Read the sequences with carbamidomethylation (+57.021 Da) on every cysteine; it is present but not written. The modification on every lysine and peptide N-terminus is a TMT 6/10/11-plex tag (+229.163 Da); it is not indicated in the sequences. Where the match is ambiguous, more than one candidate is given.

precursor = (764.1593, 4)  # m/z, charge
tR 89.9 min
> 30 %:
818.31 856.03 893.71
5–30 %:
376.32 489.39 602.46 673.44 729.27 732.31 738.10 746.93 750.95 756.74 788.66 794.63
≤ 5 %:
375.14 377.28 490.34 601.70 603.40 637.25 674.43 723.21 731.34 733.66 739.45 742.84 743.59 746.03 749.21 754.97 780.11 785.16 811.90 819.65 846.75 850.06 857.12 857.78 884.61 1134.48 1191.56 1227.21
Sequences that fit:
  QLALEEQHEREGSGDEETLALLK 90%
Molecular formula: C125[13C]8H219N33[15N]2O46
Mass error: -0.1 ppm
Share of listed intensity explained: 80%
Bonds covered: 6 of 22
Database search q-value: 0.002
Species: Mus musculus
Neutral mass: 3052.608 Da
Fragment annotation: y1 +K at 376.32, y2 +L at 489.39, y3 +L at 602.46, y4 +A at 673.44, y12^2+ at 731.34, b10^2+ at 732.31, b20^3+ at 818.31, b21^3+ +L at 856.03, b22^3+ +L at 893.71, b19^3+ or y19-H2O^3+ at 794.63, y1 M+1 at 377.28, y2 M+1 at 490.34, y3 M+1 at 603.40, y4 M+1 at 674.43

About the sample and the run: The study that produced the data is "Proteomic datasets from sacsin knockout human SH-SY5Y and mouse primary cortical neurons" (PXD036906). The sample material stems from Mus musculus. Enzymatic digestion was performed using trypsin. The peptide ions were fragmented by CID. Low-resolution MS/MS; allow 0.5 m/z on fragment masses.